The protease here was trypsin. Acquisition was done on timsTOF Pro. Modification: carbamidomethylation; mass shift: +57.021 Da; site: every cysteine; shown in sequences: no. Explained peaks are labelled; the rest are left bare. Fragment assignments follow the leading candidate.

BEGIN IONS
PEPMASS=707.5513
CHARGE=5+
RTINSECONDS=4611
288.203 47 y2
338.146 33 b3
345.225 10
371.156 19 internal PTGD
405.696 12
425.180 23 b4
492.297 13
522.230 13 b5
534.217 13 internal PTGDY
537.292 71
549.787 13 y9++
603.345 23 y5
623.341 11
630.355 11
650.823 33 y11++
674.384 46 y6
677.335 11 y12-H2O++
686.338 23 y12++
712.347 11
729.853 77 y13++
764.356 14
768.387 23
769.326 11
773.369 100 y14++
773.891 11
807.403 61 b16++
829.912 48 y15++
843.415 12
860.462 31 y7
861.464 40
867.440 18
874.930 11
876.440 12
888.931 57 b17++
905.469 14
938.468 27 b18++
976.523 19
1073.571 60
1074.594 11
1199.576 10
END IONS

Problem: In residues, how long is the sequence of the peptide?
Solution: Residues: 33.

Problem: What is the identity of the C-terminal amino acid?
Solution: Arginine, symbol R.

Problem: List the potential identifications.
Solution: AHESPITGLSLHPTGDYVLSSASDTHWALSDLR
Estimated confidence: firm
Other contenders: none in contention